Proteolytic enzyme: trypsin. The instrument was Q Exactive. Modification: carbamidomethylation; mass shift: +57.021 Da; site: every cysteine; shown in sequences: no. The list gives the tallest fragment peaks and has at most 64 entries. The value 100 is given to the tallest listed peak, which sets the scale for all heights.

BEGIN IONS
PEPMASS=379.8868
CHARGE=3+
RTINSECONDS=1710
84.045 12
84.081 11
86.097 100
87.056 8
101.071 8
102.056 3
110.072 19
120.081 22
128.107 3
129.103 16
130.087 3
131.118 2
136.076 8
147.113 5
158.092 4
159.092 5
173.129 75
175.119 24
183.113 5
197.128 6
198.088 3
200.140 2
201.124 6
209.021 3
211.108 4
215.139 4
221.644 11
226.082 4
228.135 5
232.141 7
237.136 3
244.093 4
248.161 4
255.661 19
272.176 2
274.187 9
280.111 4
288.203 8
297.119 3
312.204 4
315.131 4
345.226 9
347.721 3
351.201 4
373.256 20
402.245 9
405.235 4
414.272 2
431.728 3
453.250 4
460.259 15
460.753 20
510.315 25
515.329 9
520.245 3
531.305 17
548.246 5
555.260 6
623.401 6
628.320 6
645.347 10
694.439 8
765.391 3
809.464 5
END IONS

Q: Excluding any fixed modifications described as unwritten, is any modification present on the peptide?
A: No modification to report.

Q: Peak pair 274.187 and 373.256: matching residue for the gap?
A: That is a gap of 99.069, so it matches valine (V) (residue mass 99.068).

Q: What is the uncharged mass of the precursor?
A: 1136.639 Da, calculated as (m/z − 1.00728) × 3.

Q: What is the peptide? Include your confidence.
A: SLQDALHVVR (90%)

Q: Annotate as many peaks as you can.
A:
84.045,immonium Q-NH3
86.097,immonium L/I
101.071,immonium Q
110.072,immonium H
158.092,y1-NH3
173.129,a2
175.119,y1
183.113,b2-H2O
201.124,b2
237.136,HV internal
244.093,QD internal
255.661,y4++
274.187,y2
312.204,y5++
315.131,QDA internal
347.721,y6++
373.256,y3
405.235,y7++
460.259,y8-H2O++
460.753,y8-NH3++
510.315,y4
623.401,y5
694.439,y6
765.391,b7
809.464,y7

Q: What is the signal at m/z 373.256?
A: That peak, m/z 373.256, is y3: the last 3 residues (VVR), charge 1+.

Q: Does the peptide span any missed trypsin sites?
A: Count: 0.